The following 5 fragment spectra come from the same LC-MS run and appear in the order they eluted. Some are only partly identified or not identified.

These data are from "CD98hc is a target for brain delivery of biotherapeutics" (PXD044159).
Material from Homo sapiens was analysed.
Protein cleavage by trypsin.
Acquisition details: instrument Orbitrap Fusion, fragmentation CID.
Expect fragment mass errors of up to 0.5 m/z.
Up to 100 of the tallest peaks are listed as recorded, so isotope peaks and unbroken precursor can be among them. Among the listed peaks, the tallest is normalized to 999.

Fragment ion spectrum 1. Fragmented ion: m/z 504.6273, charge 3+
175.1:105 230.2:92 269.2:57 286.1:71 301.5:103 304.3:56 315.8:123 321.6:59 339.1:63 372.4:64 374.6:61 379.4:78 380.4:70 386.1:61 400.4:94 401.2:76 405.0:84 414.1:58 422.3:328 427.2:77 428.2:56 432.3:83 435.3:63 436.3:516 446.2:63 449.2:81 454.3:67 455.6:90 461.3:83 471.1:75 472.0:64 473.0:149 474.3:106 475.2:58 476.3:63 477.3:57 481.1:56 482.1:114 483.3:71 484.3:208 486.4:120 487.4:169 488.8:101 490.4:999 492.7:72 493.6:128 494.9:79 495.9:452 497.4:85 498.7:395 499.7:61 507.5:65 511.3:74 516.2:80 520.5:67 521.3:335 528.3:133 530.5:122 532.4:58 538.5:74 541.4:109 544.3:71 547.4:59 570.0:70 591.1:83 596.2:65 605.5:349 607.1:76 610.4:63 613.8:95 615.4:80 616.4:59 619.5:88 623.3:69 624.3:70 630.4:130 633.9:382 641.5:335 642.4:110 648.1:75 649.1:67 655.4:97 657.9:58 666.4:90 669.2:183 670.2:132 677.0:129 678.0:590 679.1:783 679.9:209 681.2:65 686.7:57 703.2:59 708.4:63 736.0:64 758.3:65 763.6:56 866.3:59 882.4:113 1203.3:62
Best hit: [+229.1629]-AVGSPLC[+57.0215]VPARR
Confidence in the match: 0.75
Not ruled out: none found
Fragment assignments: 175.1 y1 | 400.4 b2 | 436.3 y7^2 | 498.7 p-H2O^3 | 507.5 b8^2 | 528.3 y9^2 | 544.3 b4 | 641.5 b5 | 642.4 b5+i | 669.2 b11^2 | 758.3 y6

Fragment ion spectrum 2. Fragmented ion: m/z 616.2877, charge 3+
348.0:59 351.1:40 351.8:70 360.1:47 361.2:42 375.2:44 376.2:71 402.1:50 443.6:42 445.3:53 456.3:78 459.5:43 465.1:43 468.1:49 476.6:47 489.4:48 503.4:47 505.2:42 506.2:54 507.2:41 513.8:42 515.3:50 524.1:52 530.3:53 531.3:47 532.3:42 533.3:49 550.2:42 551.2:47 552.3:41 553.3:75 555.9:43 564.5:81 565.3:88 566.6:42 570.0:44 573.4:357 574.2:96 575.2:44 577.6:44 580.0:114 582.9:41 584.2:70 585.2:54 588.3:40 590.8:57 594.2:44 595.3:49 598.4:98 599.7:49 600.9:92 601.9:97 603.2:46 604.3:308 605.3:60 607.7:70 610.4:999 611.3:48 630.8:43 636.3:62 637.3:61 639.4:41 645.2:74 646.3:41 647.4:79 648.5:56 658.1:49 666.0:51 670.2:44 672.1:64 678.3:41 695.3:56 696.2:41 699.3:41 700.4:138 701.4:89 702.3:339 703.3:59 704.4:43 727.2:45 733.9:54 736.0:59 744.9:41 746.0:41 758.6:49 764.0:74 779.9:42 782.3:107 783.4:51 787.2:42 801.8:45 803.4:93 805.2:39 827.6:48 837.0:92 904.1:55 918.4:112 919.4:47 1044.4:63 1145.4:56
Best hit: [+229.1629]-GTFC[+57.0215]SFDTPDDSIR
Confidence in the match: 0.98
Not ruled out: none found
Theoretical neutral mass: 1845.8406 Da; Mass error: +0.4 ppm; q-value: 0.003; Source protein: 4-aminobutyrate aminotransferase, mitochondrial (ABAT, P80404)
Fragment assignments: 375.2 y3 | 564.5 b8-H2O^2 | 573.4 b8^2 | 610.4 p-H2O^3 | 695.3 b4 | 702.3 y6 | 703.3 y6+i | 782.3 b5 | 783.4 b5+i | 803.4 y7 | 837.0 b13^2 | 918.4 y8 | 919.4 y8+i | 1044.4 b7

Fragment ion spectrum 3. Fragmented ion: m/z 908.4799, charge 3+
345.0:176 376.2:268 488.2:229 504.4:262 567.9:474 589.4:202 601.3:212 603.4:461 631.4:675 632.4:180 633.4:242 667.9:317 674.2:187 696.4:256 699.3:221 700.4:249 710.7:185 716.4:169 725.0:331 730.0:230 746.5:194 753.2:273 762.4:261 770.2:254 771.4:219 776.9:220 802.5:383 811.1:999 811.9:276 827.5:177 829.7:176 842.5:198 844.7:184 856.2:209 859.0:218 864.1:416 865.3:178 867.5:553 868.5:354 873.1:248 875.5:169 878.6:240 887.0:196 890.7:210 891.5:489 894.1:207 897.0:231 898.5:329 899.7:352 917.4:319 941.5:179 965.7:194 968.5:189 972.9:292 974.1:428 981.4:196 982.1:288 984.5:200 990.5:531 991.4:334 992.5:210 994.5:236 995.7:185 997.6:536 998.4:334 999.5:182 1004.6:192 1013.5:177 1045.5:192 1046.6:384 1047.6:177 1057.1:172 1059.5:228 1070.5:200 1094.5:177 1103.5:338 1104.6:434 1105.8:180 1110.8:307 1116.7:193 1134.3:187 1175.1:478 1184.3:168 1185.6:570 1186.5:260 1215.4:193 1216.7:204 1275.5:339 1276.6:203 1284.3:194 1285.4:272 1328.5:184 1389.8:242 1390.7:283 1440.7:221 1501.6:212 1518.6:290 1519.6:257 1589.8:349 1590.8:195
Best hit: [+229.1629]-DLGALAQVHAENGDIVEEEQK[+229.1629]
Confidence in the match: 0.99
Not ruled out: none found
Theoretical neutral mass: 2722.4179 Da; Mass error: -0.0 ppm; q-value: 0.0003; Source protein: Dihydropyrimidinase-related protein 4 (DPYSL4, O14531)
Fragment assignments: 376.2 y1 | 504.4 y2 | 567.9 b9^2 | 603.4 b10^2 | 633.4 y3 | 667.9 b11^2 | 725.0 b12^2 | 762.4 y4 | 811.1 b14^2 | 864.1 y13^2 | 867.5 b15^2 | 891.5 y5 | 898.5 b7 | 917.4 b16^2 | 990.5 y6 | 991.4 y6+i | 997.6 b8 | 998.4 b8+i | 1013.5 y16^2 | 1103.5 y7 | 1110.8 b19^2 | 1275.5 y9 | 1276.6 y9+i | 1389.8 y10 | 1518.6 y11 | 1519.6 y11+i | 1589.8 y12 | 1590.8 y12+i

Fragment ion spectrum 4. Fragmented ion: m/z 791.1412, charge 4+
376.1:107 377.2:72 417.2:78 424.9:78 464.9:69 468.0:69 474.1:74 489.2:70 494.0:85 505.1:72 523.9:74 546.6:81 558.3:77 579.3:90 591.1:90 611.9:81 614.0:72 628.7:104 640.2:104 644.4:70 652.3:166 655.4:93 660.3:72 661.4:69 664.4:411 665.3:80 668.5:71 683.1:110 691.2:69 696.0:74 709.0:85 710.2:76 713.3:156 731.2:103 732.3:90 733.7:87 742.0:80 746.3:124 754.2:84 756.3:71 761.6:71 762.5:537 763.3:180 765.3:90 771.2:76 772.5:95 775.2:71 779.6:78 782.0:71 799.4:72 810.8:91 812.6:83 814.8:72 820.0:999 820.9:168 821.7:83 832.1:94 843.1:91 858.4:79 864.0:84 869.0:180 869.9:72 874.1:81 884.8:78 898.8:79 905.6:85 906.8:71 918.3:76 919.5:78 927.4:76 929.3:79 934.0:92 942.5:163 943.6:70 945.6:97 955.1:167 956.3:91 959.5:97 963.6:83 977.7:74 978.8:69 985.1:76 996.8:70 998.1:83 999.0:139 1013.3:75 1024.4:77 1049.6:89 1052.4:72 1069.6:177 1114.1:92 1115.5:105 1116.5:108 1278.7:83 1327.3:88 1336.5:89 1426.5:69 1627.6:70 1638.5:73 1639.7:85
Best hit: [+229.1629]-LLSQEEGEYFNVPVPPEGSEANEELR
Confidence in the match: 0.90
Not ruled out: none found
Theoretical neutral mass: 3160.5403 Da; Mass error: -1.5 ppm; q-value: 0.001; Source protein: Protein kinase C beta type (PRKCB, P05771)
Fragment assignments: 417.2 y3 | 660.3 y5 | 664.4 y12^2 | 713.3 y6-H2O or b10^2 | 731.2 y6 | 762.5 y14^2 | 772.5 a5 | 820.0 b12^2 | 942.5 y17^2 | 1115.5 b8 or y10-H2O | 1278.7 b9

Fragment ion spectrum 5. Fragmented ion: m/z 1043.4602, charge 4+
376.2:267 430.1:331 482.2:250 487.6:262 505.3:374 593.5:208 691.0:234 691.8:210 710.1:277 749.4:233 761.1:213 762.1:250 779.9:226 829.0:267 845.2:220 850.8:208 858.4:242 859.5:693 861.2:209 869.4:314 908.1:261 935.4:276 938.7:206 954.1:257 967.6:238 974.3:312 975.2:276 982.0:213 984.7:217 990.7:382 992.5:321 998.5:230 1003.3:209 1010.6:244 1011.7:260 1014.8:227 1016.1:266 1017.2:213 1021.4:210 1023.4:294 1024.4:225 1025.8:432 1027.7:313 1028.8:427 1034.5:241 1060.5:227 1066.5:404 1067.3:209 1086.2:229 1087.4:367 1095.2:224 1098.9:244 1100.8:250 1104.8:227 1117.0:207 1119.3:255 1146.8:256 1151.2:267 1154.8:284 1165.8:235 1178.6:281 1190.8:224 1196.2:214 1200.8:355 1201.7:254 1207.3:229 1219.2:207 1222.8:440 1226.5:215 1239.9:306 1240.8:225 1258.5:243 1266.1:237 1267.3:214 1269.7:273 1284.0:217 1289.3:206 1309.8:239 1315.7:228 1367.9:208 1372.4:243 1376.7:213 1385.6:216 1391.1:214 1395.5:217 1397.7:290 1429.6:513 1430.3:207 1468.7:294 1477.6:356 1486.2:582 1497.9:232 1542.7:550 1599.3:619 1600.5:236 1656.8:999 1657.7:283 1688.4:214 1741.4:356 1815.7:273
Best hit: [+42.0106]-M[+15.9949]DHYDSQQTNDYMQPEEDWDRDLLLDPAWEK[+229.1629]
Confidence in the match: 0.50
Not ruled out: [+42.0106]-MDHYDSQQTNDYM[+15.9949]QPEEDWDRDLLLDPAWEK[+229.1629] (0.45)
Same sequence; the site is what is uncertain.
Source protein: Alpha-actinin-1 (ACTN1, P12814)
Fragment assignments (best match): 376.2 y1 | 505.3 y2 | 829.0 y18^3 | 859.5 y5 | 935.4 b7 | 974.3 y6 | 1003.3 y22^3 | 1021.4 b16^2 | 1028.8 b24^3 | 1066.5 b25^3 | 1086.2 b17^2 | 1087.4 y7 | 1178.6 y17^2 | 1200.8 y8 | 1201.7 y8+i | 1222.8 b29^3 | 1372.4 b21^2 | 1429.6 b22^2 | 1486.2 b23^2 | 1542.7 b24^2 | 1599.3 b25^2 | 1656.8 b26^2 | 1815.7 b14